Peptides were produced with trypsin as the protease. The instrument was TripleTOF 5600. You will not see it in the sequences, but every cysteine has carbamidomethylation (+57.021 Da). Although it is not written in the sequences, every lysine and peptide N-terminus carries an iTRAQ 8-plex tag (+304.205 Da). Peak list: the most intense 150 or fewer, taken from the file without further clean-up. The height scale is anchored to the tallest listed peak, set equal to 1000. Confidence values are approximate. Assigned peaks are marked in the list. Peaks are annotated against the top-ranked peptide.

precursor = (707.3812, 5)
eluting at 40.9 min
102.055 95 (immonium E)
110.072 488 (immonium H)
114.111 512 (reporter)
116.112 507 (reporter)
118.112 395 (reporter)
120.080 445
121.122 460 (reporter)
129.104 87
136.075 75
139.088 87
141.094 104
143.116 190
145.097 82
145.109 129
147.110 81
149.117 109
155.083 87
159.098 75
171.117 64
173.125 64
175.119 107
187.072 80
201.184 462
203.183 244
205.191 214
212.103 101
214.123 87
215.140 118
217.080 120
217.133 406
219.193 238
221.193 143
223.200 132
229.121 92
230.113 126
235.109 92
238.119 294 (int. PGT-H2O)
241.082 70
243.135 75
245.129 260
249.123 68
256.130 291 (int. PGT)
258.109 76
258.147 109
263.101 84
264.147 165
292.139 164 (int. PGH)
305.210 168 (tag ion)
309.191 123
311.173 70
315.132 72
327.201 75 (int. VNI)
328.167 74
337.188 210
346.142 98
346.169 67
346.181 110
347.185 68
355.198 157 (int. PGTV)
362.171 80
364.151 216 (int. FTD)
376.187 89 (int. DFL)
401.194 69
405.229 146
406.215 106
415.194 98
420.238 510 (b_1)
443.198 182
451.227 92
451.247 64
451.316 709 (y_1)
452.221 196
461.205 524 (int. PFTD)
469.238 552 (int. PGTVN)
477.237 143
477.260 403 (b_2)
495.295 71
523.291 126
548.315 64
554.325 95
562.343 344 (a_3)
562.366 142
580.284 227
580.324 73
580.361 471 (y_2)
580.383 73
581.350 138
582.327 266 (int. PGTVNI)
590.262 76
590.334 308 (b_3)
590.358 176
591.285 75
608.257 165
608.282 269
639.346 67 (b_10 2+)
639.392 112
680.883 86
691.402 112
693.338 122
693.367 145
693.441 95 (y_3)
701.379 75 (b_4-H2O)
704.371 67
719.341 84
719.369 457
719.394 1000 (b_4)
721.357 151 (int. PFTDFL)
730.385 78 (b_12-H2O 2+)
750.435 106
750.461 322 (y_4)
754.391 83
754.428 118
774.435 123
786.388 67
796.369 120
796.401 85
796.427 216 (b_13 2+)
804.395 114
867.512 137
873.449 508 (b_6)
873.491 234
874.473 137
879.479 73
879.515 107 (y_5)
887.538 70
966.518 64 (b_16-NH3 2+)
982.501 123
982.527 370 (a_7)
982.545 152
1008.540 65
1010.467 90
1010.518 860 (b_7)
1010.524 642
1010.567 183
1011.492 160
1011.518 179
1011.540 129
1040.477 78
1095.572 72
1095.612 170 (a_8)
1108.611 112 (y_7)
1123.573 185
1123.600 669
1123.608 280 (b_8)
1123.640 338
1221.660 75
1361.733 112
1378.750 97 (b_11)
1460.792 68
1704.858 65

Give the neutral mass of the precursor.
Take the m/z, subtract 1.00728, multiply what remains by 5, and you get 3531.870 Da.

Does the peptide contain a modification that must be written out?
No modifications to list.

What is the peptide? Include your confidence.
  DGIEPGHIPGTVNIPFTDFLTQEGLEK (99%)